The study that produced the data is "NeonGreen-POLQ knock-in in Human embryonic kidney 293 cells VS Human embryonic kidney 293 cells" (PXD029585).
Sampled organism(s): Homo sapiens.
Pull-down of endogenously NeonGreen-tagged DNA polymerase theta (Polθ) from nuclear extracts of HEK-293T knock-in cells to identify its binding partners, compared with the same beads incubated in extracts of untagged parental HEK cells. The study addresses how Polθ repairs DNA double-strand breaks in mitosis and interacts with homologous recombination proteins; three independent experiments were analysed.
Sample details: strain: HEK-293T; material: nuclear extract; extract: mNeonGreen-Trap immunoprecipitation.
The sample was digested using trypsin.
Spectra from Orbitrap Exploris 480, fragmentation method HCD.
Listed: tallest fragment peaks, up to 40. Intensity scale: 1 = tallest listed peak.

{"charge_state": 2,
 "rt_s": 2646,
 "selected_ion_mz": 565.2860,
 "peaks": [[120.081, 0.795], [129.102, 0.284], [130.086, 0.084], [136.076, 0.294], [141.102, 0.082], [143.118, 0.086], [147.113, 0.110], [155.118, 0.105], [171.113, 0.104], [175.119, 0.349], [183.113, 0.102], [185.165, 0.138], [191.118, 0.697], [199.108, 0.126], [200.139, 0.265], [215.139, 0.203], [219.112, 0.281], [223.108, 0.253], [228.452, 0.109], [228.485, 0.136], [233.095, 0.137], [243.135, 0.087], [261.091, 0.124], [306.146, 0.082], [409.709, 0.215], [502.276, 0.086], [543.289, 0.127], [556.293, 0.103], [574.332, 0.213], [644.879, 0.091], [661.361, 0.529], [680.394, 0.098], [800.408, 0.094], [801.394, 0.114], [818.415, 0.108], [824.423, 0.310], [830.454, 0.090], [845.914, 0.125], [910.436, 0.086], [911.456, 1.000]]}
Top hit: AFSYSSQLAR
ID confidence: 0.99
PTMs: none | Calculated monoisotopic mass: 1128.5564 Da | Precursor error: +1.0 ppm | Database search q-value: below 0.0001 | Source protein: Zinc finger protein 35 (ZNF35, P13682) | Protein positions: 314-323 | Species: Homo sapiens | Neutral mass: 1128.557 Da
Explained peaks: 120.081 immonium F | 136.076 immonium Y | 175.119 y1+ | 191.118 a2+ | 219.112 b2+ | 306.146 b3+ | 574.332 y5+ | 661.361 y6+ | 824.423 y7+ | 911.456 y8+